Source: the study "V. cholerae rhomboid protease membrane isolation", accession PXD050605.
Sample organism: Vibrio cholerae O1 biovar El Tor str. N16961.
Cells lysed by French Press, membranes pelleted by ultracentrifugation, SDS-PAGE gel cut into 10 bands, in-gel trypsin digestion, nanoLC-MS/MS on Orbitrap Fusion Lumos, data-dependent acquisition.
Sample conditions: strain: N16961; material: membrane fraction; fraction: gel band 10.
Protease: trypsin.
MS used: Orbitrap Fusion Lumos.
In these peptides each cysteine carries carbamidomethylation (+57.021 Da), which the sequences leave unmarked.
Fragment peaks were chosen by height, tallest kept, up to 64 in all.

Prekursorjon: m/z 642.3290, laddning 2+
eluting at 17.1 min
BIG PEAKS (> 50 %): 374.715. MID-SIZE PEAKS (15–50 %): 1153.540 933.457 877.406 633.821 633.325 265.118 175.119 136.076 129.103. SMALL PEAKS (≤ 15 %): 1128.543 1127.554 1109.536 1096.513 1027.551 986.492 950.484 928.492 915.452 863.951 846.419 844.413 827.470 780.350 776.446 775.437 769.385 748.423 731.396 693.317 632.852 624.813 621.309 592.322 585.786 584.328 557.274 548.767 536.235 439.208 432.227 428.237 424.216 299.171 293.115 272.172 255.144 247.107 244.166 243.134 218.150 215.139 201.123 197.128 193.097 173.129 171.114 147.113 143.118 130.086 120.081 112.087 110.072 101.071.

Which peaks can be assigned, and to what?
y1: 175.119
y6: 748.423
y6^2: 374.715
y7^2: 432.227
y8: 950.484
y9^2: 557.274
y10^2: 585.786
b2: 171.114
b5: 536.235
b10: 1109.536
y3-NH3: 428.237
y5-NH3: 584.328
y6-NH3: 731.396
y7-NH3: 846.419
y8-NH3: 933.457
y9-NH3: 1096.513
y9-NH3^2: 548.767
y10-NH3: 1153.540
a2: 143.118
precursor-H2O^2: 633.325
precursor-NH3^2: 633.821
imm R-NH3: 112.087
imm F: 120.081
imm Y: 136.076

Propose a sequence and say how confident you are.
1) IGYSDFGVNRR 99%

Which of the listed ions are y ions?
y1, y6, y7, y8, y9 and y10.